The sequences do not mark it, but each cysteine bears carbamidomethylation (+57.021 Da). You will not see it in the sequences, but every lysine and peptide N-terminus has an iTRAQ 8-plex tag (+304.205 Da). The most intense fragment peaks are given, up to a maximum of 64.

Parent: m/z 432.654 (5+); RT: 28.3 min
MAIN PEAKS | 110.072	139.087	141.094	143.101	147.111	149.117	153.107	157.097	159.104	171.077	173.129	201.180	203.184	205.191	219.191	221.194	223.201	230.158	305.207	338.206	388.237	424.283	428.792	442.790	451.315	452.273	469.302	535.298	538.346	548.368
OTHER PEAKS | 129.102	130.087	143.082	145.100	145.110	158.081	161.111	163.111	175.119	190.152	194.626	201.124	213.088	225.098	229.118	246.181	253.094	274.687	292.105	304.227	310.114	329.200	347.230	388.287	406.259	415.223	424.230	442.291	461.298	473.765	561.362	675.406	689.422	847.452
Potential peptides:
* FKVETVGDHSK: 99%
Modifications: only the fixed ones; Chemical formula: C76[13C]21H159N24[15N]3O27; Theoretical neutral mass: 2158.2514 Da; Explained intensity: 25%; Bond coverage: 7 of 10
Marked peaks: [(442.790, "b2++"), (451.315, "y1+"), (538.346, "y2+"), (452.273, "b1+"), (110.072, "immonium H"), (338.206, "y3++"), (424.283, "a1+"), (310.114, "int. GDH"), (424.230, "y5++"), (329.200, "y3-H2O++"), (675.406, "y3+"), (415.223, "y5-H2O++"), (473.765, "y6++"), (847.452, "y5+")]

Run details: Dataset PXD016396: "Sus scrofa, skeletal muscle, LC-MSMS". In terms of species, the sample is from Sus scrofa domesticus. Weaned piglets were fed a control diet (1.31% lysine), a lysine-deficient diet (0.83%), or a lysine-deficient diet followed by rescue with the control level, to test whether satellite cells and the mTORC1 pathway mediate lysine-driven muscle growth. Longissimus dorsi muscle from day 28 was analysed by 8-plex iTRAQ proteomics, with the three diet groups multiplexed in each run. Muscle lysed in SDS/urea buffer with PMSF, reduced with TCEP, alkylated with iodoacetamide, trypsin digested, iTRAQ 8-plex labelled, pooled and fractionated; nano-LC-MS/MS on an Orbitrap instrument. Recorded for this sample: run type: fraction series; strain: Duroc x Landrace x Large White crossbred; material: longissimus dorsi skeletal muscle; multiplexed diets: control (1.31% lysine), lysine deficiency (0.83% lysine), lysine rescue, pooled reference; fraction: 12. The digestion used trypsin. The spectra come from Orbitrap Fusion, and fragmentation was by HCD.